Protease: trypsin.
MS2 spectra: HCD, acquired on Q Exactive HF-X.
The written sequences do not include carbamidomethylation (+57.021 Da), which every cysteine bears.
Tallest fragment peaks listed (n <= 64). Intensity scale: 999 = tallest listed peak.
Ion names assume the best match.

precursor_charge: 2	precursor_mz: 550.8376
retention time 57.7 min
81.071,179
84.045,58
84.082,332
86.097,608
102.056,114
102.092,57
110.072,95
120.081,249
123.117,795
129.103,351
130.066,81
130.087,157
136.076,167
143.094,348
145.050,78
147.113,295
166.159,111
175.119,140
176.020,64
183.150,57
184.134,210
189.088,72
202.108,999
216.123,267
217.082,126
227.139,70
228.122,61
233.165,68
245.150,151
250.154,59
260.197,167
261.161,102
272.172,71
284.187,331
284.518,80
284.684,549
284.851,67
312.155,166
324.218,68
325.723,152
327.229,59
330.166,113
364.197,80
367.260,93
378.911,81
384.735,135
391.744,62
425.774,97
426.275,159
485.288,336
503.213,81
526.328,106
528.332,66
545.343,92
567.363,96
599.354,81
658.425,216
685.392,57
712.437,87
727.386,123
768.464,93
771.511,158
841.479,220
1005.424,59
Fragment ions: 175.119 y1, 545.343 y4, 658.425 y5, 771.511 y6, 217.082 b2, 330.166 b3, 312.155 b3-H2O, 189.088 a2, 84.045 E-H2O immonium, 84.082 K-NH3 immonium, 86.097 L/I immonium, 102.056 E immonium
Candidate: DTLLLELKR [uncertain]; RDTLLLELK [uncertain]